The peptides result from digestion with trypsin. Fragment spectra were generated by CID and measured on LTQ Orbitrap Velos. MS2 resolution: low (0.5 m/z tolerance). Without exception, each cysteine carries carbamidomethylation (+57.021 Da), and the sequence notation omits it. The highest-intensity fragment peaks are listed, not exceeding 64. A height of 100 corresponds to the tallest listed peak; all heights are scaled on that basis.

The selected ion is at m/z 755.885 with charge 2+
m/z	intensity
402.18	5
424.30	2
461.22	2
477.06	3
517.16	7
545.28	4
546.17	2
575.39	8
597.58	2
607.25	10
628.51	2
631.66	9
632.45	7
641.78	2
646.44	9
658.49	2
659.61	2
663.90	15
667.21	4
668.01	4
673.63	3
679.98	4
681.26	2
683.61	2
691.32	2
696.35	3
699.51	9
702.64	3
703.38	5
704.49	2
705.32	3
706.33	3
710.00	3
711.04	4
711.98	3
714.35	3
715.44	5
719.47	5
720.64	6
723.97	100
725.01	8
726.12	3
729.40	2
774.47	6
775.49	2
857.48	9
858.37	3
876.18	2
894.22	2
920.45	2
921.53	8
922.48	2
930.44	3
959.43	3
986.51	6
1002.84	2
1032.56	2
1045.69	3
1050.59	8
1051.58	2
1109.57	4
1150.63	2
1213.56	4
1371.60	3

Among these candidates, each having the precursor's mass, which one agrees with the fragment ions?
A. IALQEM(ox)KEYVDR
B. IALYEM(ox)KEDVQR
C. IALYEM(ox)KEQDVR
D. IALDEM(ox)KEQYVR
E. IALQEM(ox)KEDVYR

The answer is B. Matched b and y ions per candidate: 7 for A, 12 for B, 10 for C, 4 for D and 7 for E.

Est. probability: 99%
Matched peaks:
402.18	y3
607.25	y9++
646.44	y5
663.90	y10++
699.51	y11++
719.47	b6-H2O
774.47	y6
775.49	y6 isotope
921.53	y7
922.48	y7 isotope
1032.56	y8-H2O
1050.59	y8
1051.58	y8 isotope
1109.57	b9
1213.56	y9